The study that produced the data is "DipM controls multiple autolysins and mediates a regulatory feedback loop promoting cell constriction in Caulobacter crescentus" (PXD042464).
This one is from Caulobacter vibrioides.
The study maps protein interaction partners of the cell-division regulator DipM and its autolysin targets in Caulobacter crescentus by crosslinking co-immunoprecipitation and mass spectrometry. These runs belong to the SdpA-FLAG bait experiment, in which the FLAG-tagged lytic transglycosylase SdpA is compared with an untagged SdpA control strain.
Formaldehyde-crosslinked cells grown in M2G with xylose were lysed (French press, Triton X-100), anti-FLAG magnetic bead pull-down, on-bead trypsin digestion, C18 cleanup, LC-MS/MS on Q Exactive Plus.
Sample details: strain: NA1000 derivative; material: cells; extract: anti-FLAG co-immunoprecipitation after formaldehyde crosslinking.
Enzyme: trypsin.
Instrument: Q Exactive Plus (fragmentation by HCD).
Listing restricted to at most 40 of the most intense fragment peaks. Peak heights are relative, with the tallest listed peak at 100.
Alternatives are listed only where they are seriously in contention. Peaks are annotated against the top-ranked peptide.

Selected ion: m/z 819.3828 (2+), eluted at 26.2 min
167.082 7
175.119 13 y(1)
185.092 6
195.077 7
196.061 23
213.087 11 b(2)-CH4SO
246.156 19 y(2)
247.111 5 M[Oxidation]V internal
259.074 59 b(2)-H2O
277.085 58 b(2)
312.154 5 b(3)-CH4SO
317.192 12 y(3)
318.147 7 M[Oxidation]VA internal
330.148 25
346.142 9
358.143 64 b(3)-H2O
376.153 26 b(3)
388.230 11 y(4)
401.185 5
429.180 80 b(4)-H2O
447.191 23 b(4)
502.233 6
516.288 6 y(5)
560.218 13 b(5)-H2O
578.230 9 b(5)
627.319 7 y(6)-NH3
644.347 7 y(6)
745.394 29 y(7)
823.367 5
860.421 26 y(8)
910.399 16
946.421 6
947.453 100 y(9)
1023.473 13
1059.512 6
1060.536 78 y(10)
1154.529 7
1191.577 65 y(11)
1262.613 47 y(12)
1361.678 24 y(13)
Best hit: EM[Oxidation]VAMLSDTQQAAAR (confidence 0.75)